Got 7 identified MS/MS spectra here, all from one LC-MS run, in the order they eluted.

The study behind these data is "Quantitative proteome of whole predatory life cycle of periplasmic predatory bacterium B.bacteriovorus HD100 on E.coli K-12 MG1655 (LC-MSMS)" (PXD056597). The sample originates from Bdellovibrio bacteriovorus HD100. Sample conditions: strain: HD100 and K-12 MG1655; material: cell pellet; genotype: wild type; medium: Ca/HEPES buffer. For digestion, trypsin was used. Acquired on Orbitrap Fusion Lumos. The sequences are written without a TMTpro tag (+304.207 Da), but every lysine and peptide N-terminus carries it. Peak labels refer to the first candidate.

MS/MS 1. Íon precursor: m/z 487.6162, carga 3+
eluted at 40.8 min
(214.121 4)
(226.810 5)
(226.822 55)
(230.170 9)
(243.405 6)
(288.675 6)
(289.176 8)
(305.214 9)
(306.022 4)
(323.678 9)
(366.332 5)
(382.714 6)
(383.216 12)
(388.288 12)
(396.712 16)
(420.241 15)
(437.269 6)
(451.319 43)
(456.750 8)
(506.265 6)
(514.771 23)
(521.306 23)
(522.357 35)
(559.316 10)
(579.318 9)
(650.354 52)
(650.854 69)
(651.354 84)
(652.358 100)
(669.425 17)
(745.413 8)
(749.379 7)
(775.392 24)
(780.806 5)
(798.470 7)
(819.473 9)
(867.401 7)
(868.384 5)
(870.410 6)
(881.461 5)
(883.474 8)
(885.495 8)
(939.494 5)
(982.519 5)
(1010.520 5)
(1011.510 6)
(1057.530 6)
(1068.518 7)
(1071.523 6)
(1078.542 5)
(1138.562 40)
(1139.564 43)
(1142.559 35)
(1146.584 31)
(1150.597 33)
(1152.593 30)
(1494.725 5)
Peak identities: 451.319 y1 +K; 522.357 y2 +A; 669.425 y3 +F; 798.470 y4 +E; 885.495 y5 +S; 521.306 y6^2+ +R; 420.241 b1 +D; 288.675 b2^2+ +R; 396.712 b4^2+ +SE; 939.494 b5 +F; 1010.520 b6 +A; 559.316 b2-NH3; 323.678 b3-NH3^2+; 775.392 b4-NH3; 305.214 tag ion
Candidate sequences:
* DRSEFAK (confidence 99%)
Molecular formula: C52[13C]14H107N13[15N]4O19; Mass error: -0.9 ppm; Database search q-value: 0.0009; Observed mass: 1459.827 Da; Order taken from the database: none

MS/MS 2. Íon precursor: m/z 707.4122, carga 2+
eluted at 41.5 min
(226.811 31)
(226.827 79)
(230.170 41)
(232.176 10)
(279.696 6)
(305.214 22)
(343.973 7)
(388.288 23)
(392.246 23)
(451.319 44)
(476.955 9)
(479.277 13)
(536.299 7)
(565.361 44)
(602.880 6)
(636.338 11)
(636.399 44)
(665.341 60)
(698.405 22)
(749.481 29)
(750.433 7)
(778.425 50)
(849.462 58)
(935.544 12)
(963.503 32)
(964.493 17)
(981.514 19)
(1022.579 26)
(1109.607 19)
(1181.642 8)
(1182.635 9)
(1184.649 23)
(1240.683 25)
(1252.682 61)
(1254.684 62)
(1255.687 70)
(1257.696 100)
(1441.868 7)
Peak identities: 451.319 y1 +K; 565.361 y2 +N; 636.399 y3 +A; 749.481 y4 +L; 935.544 y6 +GE; 1022.579 y7 +S; 392.246 b1 +S; 479.277 b2 +S; 536.299 b3 +G; 665.341 b4 +E; 778.425 b5 +L; 849.462 b6 +A; 963.503 b7 +N; 750.433 a5; 698.405 prec-H2O^2+; 305.214 tag ion
Candidate sequences:
* SSGELANK (confidence 99%)
Molecular formula: C48[13C]14H106N12[15N]4O20; Mass error: -1.5 ppm; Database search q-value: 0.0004; Observed mass: 1412.810 Da; Order taken from the database: none

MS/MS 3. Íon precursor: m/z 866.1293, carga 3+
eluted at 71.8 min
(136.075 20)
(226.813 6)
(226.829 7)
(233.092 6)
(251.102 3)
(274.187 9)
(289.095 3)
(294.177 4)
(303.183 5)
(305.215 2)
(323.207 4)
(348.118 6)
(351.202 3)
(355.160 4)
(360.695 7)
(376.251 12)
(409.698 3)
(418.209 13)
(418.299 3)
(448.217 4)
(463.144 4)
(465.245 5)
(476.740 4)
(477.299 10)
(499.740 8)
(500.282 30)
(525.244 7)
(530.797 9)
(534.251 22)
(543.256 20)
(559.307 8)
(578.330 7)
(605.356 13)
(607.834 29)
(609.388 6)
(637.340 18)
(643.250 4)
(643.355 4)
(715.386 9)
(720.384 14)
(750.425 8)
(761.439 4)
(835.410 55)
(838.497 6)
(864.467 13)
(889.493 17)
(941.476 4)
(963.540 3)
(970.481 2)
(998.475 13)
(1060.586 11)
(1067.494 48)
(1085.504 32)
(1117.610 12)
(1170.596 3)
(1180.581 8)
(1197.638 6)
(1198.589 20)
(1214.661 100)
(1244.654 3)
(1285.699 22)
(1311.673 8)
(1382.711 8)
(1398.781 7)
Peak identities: 274.187 y2 +VR; 500.282 y4 +PE; 637.340 y5 +H; 750.425 y6 +I; 864.467 y7 +N; 963.540 y8 +V; 1060.586 y9 +P; 530.797 y9^2+; 1117.610 y10 +G; 559.307 y10^2+; 1214.661 y11 +P; 607.834 y11^2+; 1285.699 y12 +A; 643.355 y12^2+; 1398.781 y13 +L; 376.251 b1 +A; 477.299 b2 +T; 605.356 b3 +Q; 720.384 b4 +D; 835.410 b5 +D; 998.475 b6 +Y; 1085.504 b7 +S; 1198.589 b8 +L; 1311.673 b9 +L; 1382.711 b10 +A; 1197.638 y11-NH3; 1067.494 b7-H2O; 1180.581 b8-H2O; 970.481 a6; 1170.596 a8; 233.092 int. YS-H2O; 251.102 int. YS; 351.202 int. PGPV; 465.245 int. PGPVN; 578.330 int. PGPVNI; 136.075 Imm-Y; 305.215 tag ion
Candidate sequences:
* ATQDDYSLLAPGPVNIHPEVR (confidence 99%)
Molecular formula: C109[13C]7H183N29[15N]2O36; Mass error: +1.7 ppm; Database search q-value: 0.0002; Observed mass: 2595.366 Da; Order taken from the database: P18-E19, V20-R21

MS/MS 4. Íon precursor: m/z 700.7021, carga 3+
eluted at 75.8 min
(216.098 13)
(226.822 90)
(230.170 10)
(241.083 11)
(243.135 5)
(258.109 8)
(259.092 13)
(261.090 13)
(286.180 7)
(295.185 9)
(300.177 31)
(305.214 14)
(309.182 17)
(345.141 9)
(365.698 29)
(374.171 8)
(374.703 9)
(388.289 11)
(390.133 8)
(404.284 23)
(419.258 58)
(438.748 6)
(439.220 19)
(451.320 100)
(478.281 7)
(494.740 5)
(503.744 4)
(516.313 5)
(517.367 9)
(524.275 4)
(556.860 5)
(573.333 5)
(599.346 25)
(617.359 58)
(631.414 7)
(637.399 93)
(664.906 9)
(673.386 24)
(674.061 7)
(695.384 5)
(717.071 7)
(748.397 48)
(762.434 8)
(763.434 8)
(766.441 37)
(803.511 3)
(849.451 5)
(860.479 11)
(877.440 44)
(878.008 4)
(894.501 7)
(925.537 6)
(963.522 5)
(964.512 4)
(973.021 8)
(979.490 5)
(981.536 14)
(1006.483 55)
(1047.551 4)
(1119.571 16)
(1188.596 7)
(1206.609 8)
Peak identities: 451.320 y1 +K; 637.399 y2 +W; 766.441 y3 +E; 894.501 y4 +Q; 981.536 y5 +S; 419.258 b1 +N; 516.313 b2 +P; 617.359 b3 +T; 748.397 b4 +M; 877.440 b5 +E; 1006.483 b6 +E; 1119.571 b7 +L; 1206.609 b8 +S; 438.748 y4-H2O^2+; 963.522 y5-H2O; 964.512 y5-NH3; 599.346 b3-H2O; 1188.596 b8-H2O; 849.451 a5; 216.098 int. SQ; 241.083 int. EE-H2O; 243.135 int. EL; 258.109 int. QE; 259.092 int. EE; 261.090 int. ME; 345.141 int. SQE; 390.133 int. MEE; 305.214 tag ion
Candidate sequences:
* NPTMEELSQEWK (confidence 99%)
Molecular formula: C80[13C]14H148N18[15N]4O29S; Mass error: -0.5 ppm; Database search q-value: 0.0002; Observed mass: 2099.084 Da; Order taken from the database: none

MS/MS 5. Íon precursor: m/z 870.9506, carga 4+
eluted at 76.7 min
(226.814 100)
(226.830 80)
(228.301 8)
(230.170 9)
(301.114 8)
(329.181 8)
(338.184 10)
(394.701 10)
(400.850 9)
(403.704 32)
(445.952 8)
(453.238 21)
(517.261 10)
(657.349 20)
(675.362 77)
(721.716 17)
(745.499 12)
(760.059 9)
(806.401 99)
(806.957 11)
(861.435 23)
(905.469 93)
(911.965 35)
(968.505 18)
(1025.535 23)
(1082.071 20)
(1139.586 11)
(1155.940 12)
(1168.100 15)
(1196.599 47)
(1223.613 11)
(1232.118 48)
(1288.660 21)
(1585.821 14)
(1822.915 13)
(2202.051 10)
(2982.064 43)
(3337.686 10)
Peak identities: 861.435 y11^2+; 1822.915 y12 +T; 911.965 y12^2+; 968.505 y13^2+ +I; 1025.535 y14^2+ +N; 1082.071 y15^2+ +L; 721.716 y15^3+; 1139.586 y16^2+ +D; 760.059 y16^3+; 1168.100 y17^2+ +G; 1196.599 y18^2+ +G; 1232.118 y19^2+ +A; 1288.660 y20^2+ +I; 675.362 b4; 806.401 b5 +M; 905.469 b6 +V; 1223.613 y19-NH3^2+; 657.349 b4-H2O; 301.114 int. AGGD; 329.181 int. NIT
Candidate sequences:
* GPDTMVIAGGDLNITHEEESKENIFR (confidence 90%)
Molecular formula: C138[13C]14H244N36[15N]4O50S; Mass error: -3.4 ppm; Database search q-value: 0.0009; Observed mass: 3479.773 Da; Order taken from the database: G1-T4, H16-R26

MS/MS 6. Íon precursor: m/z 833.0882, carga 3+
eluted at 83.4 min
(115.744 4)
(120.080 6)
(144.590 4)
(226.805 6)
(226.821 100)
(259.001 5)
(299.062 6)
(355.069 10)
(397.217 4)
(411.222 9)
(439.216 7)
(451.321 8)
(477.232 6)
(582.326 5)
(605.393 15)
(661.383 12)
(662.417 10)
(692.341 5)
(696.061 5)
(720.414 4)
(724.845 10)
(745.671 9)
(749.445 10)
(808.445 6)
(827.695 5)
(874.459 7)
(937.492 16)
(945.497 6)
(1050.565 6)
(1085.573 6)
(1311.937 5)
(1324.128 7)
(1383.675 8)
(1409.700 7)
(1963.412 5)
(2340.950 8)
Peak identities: 874.459 y8; 945.497 y9 +A; 661.383 b3 +ELN; 808.445 b4 +F; 937.492 b5 +E; 1050.565 b6 +I; 1383.675 y14-CH4SO; 120.080 Imm-F
Candidate sequences:
* ELNFEIPNSGM[+15.9949]AGSLEEALR (confidence 90%)
Molecular formula: C101[13C]7H174N26[15N]2O37S; Mass error: -2.5 ppm; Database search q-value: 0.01; Observed mass: 2496.243 Da; Order taken from the database: E1-N3, P7-M11, G13-R20

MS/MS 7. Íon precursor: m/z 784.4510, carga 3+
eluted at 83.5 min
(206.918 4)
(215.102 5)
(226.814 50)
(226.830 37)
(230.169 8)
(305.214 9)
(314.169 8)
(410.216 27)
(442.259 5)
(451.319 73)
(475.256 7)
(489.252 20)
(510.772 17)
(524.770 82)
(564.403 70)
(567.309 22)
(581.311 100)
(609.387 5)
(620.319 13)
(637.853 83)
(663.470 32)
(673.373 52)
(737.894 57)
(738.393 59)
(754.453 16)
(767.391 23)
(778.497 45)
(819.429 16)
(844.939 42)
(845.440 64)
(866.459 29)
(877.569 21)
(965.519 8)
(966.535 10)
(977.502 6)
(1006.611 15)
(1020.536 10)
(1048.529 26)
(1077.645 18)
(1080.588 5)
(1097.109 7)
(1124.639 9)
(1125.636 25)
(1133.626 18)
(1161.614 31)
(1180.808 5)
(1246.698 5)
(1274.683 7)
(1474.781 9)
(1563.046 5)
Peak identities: 451.319 y1 +K; 564.403 y2 +L; 663.470 y3 +V; 778.497 y4 +D; 877.569 y5 +V; 1006.611 y6 +E; 1077.645 y7 +A; 819.429 b5; 410.216 b5^2+; 977.502 b7 +AS; 489.252 b7^2+; 1048.529 b8 +A; 524.770 b8^2+; 1161.614 b9 +I; 581.311 b9^2+; 637.853 b10^2+ +L; 673.373 b11^2+ +A; 1474.781 b12 +E; 737.894 b12^2+; 844.939 b14^2+ +VD; 1020.536 a8; 1133.626 a9; 215.102 int. VD; 314.169 int. LAE; 305.214 tag ion; 738.393 b12^2+ 13C; 845.440 b14^2+ 13C
Candidate sequences:
* REGGDASAILAEVDVLK (confidence 99%)
Molecular formula: C90[13C]14H177N23[15N]4O33; Mass error: -1.8 ppm; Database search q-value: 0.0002; Observed mass: 2350.331 Da; Order taken from the database: R1-D5, A6-S7
Another precursor seems to contribute: EADFVVMEPTATPLQQLR, charge 3, m/z 783.75; its peaks: 620.319 b3; 754.453 y6; 767.391 b4; 866.459 b5; 965.519 b6; 1124.639 y10